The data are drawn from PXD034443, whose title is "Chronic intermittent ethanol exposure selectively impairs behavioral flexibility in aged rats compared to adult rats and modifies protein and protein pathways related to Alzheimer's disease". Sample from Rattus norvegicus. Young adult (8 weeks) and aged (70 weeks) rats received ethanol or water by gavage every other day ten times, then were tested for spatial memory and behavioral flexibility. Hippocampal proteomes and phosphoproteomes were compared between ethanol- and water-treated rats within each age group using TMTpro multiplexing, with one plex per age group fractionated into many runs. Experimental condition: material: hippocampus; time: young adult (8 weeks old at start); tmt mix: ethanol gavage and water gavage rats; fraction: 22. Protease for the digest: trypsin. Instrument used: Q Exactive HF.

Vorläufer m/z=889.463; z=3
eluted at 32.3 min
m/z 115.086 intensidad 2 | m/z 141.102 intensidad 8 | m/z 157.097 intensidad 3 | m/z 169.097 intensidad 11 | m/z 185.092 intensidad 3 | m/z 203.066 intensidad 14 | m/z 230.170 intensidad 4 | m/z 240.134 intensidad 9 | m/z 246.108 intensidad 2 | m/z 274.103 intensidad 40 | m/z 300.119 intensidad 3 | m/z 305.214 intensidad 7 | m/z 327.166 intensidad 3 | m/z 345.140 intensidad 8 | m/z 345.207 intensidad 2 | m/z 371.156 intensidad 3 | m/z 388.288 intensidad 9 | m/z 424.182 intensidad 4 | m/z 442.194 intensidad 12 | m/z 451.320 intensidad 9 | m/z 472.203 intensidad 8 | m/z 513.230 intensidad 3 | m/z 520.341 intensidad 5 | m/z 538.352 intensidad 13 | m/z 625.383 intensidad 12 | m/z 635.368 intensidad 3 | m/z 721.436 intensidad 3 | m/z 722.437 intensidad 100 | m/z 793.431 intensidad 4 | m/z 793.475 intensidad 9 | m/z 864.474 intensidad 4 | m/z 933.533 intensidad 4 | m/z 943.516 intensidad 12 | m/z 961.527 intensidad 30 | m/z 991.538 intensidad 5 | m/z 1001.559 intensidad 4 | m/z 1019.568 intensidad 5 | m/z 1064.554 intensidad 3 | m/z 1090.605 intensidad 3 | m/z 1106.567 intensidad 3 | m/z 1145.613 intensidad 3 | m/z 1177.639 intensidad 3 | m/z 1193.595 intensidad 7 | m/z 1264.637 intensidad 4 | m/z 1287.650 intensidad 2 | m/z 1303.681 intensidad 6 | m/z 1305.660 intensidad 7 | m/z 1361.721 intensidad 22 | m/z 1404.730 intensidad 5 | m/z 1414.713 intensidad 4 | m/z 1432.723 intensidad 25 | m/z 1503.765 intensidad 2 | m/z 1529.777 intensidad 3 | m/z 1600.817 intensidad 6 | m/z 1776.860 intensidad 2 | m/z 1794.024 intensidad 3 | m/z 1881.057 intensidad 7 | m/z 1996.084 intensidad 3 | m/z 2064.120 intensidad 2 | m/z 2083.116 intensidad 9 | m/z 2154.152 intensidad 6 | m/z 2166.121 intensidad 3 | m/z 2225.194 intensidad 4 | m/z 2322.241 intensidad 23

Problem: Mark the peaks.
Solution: 141.10 [internal-AP-28], 157.10 [internal-PS-28], 169.10 [internal-AP], 185.09 [internal-PS], 203.07 [b2], 240.13 [internal-AAP], 246.11 [a3], 274.10 [b3], 305.21 [cleaved tag], 327.17 [internal-PAAS], 345.14 [b4], 424.18 [b5-18], 442.19 [b5], 451.32 [y1], 472.20 [internal-PSSAE], 513.23 [b6], 520.34 [y2-18], 538.35 [y2], 625.38 [y3], 635.37 [internal-DSK[+304.2071]], 722.44 [y4], 793.48 [y5], 1001.56 [y7-18], 1019.57 [y7], 1090.61 [y8], 1177.64 [y9], 1287.65 [b11-18], 1305.66 [b11], 1361.72 [y11], 1776.86 [b16], 1794.02 [y12], 1881.06 [y13], 1996.08 [y14], 2083.12 [y15], 2154.15 [y16], 2225.19 [y17], 2322.24 [y18]

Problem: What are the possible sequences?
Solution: SDAAPAASDSK[+304.2071]PSSAEPAPSSK[+304.2071] (0.99)

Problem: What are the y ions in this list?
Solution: y1, y2, y3, y4, y5, y7, y8, y9, y11, y12, y13, y14, y15, y16, y17 and y18.

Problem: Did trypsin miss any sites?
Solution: No.

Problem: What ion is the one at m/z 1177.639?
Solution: For m/z 1177.639, the assignment is y9: the last 9 residues (SAEPAPSSK), charge 1+.